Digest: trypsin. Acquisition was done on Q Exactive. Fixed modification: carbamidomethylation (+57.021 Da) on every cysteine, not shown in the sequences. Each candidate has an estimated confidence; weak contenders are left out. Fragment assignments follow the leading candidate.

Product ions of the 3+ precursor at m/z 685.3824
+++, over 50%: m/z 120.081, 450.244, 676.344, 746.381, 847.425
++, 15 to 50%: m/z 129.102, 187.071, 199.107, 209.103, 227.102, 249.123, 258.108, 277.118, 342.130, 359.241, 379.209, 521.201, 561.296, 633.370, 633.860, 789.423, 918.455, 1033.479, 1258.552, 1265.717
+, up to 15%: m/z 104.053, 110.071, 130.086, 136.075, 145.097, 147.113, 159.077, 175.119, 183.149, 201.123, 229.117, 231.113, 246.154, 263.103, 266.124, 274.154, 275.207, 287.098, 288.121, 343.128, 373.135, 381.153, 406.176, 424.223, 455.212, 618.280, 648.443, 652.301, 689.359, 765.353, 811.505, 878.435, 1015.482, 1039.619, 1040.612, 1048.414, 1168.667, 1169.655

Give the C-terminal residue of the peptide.
Lysine, K.

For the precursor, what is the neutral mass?
2053.125 Da, obtained as 3 × (m/z − 1.00728).

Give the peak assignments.
120.08 → Imm-F
450.24 → b5
676.34 → b7
1265.72 → y10
633.37 → y10(2+)
129.10 → y1-H2O
209.10 → b2
342.13 → int. PED
789.42 → b8
379.21 → b4
266.12 → b3
648.44 → y5
1168.67 → y9
274.15 → b6(2+)
147.11 → y1
110.07 → Imm-H
811.51 → y6
424.22 → int. LYF
1039.62 → y8
618.28 → int. PEDLY
130.09 → y1-NH3
136.08 → Imm-Y
275.21 → y2
455.21 → int. IPED

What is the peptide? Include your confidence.
AHGLAPEIPEDLYFLIKK
Chance of being right: 99%
Other possibilities: none in contention